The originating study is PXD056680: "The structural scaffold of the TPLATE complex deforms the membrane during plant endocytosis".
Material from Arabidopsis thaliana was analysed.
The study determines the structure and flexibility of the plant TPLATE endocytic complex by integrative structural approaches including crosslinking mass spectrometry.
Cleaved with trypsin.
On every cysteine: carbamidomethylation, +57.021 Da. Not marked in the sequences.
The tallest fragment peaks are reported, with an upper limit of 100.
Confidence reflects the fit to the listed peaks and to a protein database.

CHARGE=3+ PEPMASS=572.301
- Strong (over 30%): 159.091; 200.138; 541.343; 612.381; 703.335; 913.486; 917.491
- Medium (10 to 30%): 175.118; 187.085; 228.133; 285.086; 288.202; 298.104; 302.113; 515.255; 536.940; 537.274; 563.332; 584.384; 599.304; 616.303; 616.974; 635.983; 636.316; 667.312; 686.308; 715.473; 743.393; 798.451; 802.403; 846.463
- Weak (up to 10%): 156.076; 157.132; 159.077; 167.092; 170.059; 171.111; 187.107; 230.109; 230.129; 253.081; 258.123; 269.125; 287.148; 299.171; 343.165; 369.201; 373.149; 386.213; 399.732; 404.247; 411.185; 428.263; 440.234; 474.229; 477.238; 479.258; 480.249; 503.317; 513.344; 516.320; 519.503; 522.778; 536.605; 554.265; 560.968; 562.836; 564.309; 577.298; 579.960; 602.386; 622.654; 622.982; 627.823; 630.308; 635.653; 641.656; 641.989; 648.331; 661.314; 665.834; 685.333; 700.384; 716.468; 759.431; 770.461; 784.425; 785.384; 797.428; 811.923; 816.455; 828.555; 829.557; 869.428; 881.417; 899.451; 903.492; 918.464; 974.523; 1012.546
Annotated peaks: y(3) +RPN = 386.213, y(4) +E = 515.255, y(5) +T = 616.303, y(6) +S = 703.335, y(7) +V = 802.403, b(4) = 428.263, b(5) +L = 541.343, b(6) +A = 612.381, b(7)^2 +W = 399.732, b(8) +D = 913.486, b(9) +V = 1012.546, b(13)^2 = 743.393, y(6)-17 = 686.308, y(6)-18^2 = 343.165, a(6) = 584.384, int. AWD = 373.149, int. STER = 474.229, immonium W = 159.091
Ranked matches:
- RGTLLAWDVSTERPN | 0.99
Molecular formula: C74H119N23O24
Calculated monoisotopic mass: 1713.8798 Da
Share of listed intensity explained: 40%
Cleavages seen: 10 of 14
Observed mass: 1713.881 Da
Peptide ends: one end was not made by the enzyme